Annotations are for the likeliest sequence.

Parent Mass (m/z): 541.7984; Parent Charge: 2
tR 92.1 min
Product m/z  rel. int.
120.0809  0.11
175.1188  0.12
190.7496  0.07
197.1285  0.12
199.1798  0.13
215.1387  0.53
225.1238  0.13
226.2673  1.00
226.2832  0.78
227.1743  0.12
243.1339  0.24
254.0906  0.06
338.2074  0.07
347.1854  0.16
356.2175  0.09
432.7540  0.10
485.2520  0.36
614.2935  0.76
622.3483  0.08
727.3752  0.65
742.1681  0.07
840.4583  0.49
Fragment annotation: y4 = 614.2935, y5 = 727.3752, a2 = 215.1387, y6 = 840.4583, y3 = 485.2520, b2 = 243.1339, b2-H2O = 225.1238, int. LL-CO = 199.1798, y1 = 175.1188, int. LL = 227.1743, F immonium = 120.0809, b3 = 356.2175, b3-H2O = 338.2074
Call: ELLLEFYR (0.99)
Modified residues: none; Molecular formula: C52H79N11O14; Precursor error: +1.3 ppm; Cleavages seen: 5 of 7; Neutral mass: 1081.582 Da; Order not fixed by the main ion series: E1-L2, F6-Y7

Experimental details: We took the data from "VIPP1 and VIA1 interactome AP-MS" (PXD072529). Species listed for the study: Synechocystis sp. PCC 6803 and Chlamydomonas reinhardtii. Cleavage enzyme: trypsin. Fragmentation method: HCD.